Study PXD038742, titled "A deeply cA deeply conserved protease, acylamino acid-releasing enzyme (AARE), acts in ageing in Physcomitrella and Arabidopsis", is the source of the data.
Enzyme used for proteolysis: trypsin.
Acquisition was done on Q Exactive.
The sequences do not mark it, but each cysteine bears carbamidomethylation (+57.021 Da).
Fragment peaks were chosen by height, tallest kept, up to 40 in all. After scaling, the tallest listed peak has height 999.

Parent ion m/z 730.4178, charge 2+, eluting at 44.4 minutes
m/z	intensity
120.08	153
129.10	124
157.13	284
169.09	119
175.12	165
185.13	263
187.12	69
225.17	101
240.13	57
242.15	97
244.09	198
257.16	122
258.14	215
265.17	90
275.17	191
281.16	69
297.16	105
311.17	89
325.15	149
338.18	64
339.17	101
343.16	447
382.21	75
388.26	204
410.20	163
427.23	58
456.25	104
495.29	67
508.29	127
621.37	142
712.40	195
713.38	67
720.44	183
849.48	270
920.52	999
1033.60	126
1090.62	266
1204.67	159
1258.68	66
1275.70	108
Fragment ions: 175.12 [y(1)], 338.18 [y(2)], 508.29 [y(4)], 621.37 [y(5)], 720.44 [y(6)], 849.48 [y(7)], 920.52 [y(8)], 1033.60 [y(9)], 1090.62 [y(10)], 1204.67 [y(11)], 1275.70 [y(12)], 185.13 [b(2)], 427.23 [b(5)], 1258.68 [y(12)-NH3], 410.20 [b(5)-NH3], 157.13 [a(2)], 242.15 [internal-GIA]
Call: ALANGIAEVLAVYR - 99%
Theoretical neutral mass: 1458.8195 Da
Explained intensity: 53%
Bond coverage: 11 of 13
Source protein: Gamma-tubulin complex component (LOC112291931, A0A2K1JIM5)
Position in protein: 122-135
Residues whose order the peaks leave open: A1-L2, A11-V12